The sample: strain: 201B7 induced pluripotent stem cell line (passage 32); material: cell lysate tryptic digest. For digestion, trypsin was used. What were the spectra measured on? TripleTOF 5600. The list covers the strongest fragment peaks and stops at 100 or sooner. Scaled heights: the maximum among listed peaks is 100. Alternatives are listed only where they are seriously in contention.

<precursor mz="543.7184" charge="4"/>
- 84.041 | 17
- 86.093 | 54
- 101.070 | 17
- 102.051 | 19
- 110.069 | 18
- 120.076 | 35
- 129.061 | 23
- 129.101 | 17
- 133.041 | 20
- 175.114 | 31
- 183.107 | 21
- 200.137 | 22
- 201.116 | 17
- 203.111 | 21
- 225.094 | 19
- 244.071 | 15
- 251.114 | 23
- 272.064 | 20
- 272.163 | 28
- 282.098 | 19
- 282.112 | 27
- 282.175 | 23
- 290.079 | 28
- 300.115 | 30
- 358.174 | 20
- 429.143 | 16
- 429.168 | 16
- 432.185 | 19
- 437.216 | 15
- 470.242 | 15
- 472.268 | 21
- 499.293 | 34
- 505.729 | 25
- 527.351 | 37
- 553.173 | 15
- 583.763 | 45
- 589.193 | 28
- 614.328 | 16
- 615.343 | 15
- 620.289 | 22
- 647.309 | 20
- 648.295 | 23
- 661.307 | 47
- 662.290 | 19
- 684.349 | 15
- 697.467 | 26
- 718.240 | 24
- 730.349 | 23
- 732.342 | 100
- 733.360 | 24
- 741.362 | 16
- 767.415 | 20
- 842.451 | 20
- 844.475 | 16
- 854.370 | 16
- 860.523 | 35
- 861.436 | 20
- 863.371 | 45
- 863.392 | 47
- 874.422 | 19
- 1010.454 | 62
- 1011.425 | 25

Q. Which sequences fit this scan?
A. EC[+57.0215]PSDEC[+57.0215]GAGVFMASHFDR (99%)

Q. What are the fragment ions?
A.
y3 +FDR	437.216
y5 +SH	661.307
y6 +A	732.342
y7 +M	863.392
y8 +F	1010.454
y8^2+	505.729
b2 +EC[+57.0215]	290.079
b5 +PSD	589.193
b6 +E	718.240
Imm-H	110.069